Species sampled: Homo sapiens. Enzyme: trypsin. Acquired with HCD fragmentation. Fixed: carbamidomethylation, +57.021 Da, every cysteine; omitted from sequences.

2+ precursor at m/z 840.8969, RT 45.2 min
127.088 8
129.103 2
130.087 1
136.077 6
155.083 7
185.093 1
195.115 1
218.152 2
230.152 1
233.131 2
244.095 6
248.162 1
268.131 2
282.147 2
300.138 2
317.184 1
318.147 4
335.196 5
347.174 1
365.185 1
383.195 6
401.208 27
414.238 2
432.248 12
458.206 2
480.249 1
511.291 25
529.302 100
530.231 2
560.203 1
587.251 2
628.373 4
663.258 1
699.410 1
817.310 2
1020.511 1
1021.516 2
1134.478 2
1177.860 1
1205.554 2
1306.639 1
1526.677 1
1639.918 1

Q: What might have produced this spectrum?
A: GPYGTEDDFAVPPSTK (99%)

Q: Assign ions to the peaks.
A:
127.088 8 a2
129.103 2 y1-H2O
130.087 1 y1-NH3
136.077 6 imm Y
155.083 7 b2
185.093 1 internal PS
195.115 1 internal PP
218.152 2 ?
230.152 1 y2-H2O
233.131 2 ?
244.095 6 ?
248.162 1 y2
268.131 2 ?
282.147 2 internal PPS
300.138 2 b3-H2O
317.184 1 y3-H2O
318.147 4 b3
335.196 5 y3
347.174 1 ?
365.185 1 ?
383.195 6 internal PPST
401.208 27 ?
414.238 2 y4-H2O
432.248 12 y4
458.206 2 b5-H2O
480.249 1 ?
511.291 25 y5-H2O
529.302 100 y5
530.231 2 ?
560.203 1 ?
587.251 2 b6-H2O
628.373 4 y6
663.258 1 ?
699.410 1 y7
817.310 2 b8-H2O
1020.511 1 ?
1021.516 2 ?
1134.478 2 b11-H2O
1177.860 1 ?
1205.554 2 ?
1306.639 1 y12
1526.677 1 ?
1639.918 1 ?

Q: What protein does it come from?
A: Grainyhead-like protein 1 homolog (GRHL1, Q9NZI5), residues 506 to 521.

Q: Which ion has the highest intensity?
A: mz=529.302; ion=y5; description=the last 5 residues (PPSTK), charge 1+

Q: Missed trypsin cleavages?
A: Count: 0.